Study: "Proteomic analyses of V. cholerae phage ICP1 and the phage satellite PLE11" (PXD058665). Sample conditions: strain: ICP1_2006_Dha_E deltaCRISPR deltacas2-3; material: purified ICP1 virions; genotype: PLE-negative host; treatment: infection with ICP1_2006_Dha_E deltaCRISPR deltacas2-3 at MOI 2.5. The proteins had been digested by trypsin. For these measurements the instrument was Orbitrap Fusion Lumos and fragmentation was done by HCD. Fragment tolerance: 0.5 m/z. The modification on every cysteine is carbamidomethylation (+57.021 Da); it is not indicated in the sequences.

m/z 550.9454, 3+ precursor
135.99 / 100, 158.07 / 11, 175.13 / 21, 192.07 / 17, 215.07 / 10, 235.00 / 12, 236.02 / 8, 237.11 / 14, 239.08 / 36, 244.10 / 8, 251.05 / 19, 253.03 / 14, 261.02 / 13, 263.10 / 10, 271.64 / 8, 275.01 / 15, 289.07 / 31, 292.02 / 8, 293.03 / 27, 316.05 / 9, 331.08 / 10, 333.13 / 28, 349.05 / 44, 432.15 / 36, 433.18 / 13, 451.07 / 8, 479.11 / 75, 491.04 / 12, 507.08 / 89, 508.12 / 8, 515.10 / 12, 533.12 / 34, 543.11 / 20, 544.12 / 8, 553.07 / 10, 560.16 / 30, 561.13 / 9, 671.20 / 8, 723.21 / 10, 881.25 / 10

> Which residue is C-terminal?
The residue is arginine (R).

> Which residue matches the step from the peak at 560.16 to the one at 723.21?
The gap is 163.05, which matches tyrosine (Y), residue mass 163.06.

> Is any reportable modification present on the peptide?
Negative.

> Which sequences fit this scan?
YTDKYVGTYQVTGR (very high, 99%)

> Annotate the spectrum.
175.13 is y_1 | 333.13 is y_3 | 432.15 is y_4 | 560.16 is y_5 | 723.21 is y_6 | 881.25 is y_8 | 671.20 is b_5 | 158.07 is y_1-NH3 | 215.07 is y_2-NH3 | 316.05 is y_3-NH3 | 237.11 is a_2 | 135.99 is imm(Y) | 433.18 is y_4 iso1 | 561.13 is y_5 iso1

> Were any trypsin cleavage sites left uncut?
1 found, after K4.